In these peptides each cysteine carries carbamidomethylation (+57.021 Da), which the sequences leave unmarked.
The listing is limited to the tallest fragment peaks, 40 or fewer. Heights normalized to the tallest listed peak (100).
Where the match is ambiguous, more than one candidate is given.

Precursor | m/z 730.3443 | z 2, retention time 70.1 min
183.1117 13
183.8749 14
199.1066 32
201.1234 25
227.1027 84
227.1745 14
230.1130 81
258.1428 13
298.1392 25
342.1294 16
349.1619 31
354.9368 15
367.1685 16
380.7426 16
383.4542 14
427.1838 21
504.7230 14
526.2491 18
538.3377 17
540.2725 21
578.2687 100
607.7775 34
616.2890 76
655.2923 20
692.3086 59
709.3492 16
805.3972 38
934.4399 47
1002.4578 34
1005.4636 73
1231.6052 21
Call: IDPEAEINPNHPN 99%
Elemental formula: C62H94N18O23 | Precursor error: +0.1 ppm | Backbone bonds with an ion: 8 of 12 | Source protein: 2-oxoglutarate:ferredoxin oxidoreductase (aq_1166, O67228) | Termini: one end was not made by the enzyme
Peak assignments: 578.2687 is y5 | 227.1027 is internal-PE | 230.1130 is y2 | 616.2890 is y11^2+ | 1005.4636 is y9 | 692.3086 is y6 | 934.4399 is y8 | 805.3972 is y7 | 607.7775 is y11-NH3^2+ | 199.1066 is internal-PE-CO | 349.1619 is y3-H2O | 201.1234 is a2 | 298.1392 is internal-PEA | 427.1838 is internal-PEAE | 655.2923 is b6 | 526.2491 is b5 | 367.1685 is y3 | 342.1294 is internal-DPE

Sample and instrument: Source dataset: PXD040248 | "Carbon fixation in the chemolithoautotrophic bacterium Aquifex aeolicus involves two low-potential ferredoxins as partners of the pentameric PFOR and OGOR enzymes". The analysed material came from Aquifex aeolicus. Recorded for this sample: strain: VF5; material: cells; medium: SME mineral medium with thiosulfate under H2/CO2; time: late exponential phase; extract: total protein extract (5% SDS), S-Trap digestion. The sample was digested using trypsin. Mass spectrometer: Q Exactive. Fragmentation method: HCD.